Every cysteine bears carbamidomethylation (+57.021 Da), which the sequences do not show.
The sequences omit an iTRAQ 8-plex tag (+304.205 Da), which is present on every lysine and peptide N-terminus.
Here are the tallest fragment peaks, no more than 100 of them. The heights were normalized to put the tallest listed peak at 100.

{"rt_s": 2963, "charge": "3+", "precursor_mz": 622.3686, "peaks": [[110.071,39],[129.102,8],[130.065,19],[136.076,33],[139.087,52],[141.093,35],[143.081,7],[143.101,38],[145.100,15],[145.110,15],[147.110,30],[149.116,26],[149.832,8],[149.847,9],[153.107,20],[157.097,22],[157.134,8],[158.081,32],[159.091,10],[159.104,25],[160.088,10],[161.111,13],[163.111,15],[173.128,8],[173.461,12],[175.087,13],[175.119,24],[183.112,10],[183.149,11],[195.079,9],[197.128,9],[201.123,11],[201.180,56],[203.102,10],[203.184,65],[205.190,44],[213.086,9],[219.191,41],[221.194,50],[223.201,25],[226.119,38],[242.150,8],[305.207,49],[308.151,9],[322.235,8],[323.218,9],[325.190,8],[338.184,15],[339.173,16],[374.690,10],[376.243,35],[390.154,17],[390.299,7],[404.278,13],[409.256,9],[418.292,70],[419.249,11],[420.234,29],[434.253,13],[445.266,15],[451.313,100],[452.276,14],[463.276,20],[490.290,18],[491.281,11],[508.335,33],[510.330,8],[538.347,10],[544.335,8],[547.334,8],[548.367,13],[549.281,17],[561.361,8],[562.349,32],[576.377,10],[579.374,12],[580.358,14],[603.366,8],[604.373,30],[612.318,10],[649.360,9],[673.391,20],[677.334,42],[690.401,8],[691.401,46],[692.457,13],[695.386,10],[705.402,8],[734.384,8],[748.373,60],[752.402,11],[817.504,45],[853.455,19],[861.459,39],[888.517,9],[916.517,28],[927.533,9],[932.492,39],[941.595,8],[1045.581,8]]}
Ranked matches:
- DEQALAIQLQK, tentative
- DEQALALQLQK, tentative
Observed mass: 1864.084 Da
Peak assignments for the first candidate: b1 at 420.234, y1 at 451.313, b2 at 549.281, y2-H2O at 561.361, y2-NH3 at 562.349, y2 at 579.374, b3 at 677.334, y3 at 692.457, b4 at 748.373, b5 at 861.459, b6 at 932.492, b7 at 1045.581

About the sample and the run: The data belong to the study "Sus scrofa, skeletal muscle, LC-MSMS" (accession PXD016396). This one is from Sus scrofa domesticus. Sample conditions: run type: fraction series; strain: Duroc x Landrace x Large White crossbred; material: longissimus dorsi skeletal muscle; multiplexed diets: control (1.31% lysine), lysine deficiency (0.83% lysine), lysine rescue, pooled reference; fraction: 12. Cleavage enzyme: trypsin. The spectra come from Orbitrap Fusion, and fragmentation was by HCD.